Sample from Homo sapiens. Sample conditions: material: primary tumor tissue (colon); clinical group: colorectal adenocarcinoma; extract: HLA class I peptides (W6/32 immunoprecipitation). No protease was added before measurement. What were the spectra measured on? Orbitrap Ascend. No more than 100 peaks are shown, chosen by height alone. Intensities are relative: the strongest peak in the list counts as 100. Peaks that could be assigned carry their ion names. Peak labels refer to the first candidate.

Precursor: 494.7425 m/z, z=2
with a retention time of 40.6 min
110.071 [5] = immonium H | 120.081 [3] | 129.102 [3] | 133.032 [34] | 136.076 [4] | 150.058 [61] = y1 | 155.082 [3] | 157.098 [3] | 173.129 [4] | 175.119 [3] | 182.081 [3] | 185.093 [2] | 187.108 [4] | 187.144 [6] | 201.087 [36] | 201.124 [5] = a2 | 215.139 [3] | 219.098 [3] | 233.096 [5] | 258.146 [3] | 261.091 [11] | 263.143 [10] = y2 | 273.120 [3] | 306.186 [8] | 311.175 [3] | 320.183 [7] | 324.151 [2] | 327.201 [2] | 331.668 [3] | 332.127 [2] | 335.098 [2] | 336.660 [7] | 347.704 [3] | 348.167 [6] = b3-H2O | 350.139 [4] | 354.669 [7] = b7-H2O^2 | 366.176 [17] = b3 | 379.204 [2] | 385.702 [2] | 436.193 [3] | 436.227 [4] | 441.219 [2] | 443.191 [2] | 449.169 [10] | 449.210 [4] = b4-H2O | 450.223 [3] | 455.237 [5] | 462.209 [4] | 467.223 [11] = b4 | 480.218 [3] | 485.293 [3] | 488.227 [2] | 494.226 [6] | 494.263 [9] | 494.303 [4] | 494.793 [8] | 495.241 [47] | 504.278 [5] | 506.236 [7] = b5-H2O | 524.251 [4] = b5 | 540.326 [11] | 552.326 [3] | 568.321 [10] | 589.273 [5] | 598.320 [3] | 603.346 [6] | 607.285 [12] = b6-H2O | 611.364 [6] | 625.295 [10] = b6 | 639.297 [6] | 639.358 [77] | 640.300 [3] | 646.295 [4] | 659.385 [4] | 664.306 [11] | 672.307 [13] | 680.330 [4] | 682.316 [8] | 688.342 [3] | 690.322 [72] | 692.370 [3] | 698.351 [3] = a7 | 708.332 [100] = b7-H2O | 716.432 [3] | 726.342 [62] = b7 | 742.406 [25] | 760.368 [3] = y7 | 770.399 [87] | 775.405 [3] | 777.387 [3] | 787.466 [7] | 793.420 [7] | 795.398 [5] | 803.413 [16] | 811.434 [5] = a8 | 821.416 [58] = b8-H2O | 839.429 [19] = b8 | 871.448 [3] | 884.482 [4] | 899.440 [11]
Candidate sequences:
- EVHTGTTIM | 0.99
Calculated monoisotopic mass: 987.4695 Da; Explained intensity: 36%; Bonds covered: 7 of 8; Source protein: Proteasome subunit beta type-9 (PSMB9, P28065); Residues the ladder does not order: E1-V2